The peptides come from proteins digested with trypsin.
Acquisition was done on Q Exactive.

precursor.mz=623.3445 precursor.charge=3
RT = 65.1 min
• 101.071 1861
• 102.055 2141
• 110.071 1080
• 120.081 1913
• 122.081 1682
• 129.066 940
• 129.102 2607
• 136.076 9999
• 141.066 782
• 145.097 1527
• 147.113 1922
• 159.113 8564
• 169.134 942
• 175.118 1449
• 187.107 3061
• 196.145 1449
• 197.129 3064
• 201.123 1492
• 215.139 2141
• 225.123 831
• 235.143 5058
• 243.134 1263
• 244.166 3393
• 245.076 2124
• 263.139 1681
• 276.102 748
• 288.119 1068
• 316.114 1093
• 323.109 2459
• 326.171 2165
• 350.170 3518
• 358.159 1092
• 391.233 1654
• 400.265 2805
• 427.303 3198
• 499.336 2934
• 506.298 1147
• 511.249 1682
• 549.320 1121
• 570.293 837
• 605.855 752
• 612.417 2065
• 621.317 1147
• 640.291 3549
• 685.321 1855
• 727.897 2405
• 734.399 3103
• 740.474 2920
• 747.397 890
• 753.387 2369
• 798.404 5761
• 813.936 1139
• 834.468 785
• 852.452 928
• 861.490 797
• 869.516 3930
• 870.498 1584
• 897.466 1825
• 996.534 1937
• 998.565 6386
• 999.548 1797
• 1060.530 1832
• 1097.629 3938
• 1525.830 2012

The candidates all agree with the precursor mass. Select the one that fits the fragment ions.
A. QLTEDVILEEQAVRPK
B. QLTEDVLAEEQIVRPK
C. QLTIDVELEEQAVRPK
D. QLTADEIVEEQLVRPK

D, which is QLTADEIVEEQLVRPK. Tally of matched b and y ions: 7 for A, 11 for B, 7 for C and 15 for D.

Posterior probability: 99%
Peaks accounted for: 998.57: y8; 1097.63: y9; 869.52: y7; 640.29: b6-H2O; 244.17: y2; 499.34: y4; 740.47: y6; 400.27: y3; 129.10: y1-H2O; 727.90: y12 2+; 753.39: b7-H2O; 326.17: b3-NH3; 102.06: immonium E; 612.42: y5; 1525.83: y13; 147.11: y1; 101.07: a1; 511.25: b5-H2O; 870.50: y15 2+; 813.94: y14 2+; 549.32: y9 2+; 316.11: int(ADE); 358.16: int(DEI); 288.12: int(TAD); 852.45: b8-H2O; 225.12: b2-NH3; 861.49: y15-H2O 2+; 605.86: y10 2+
Likely co-fragmented peptide: SVYVIDYM(ox)LK/2 at m/z 623.82, with 187.11: b2; 350.17: b3; 570.29: y4; 685.32: y5; 798.40: y6; 1060.53: y8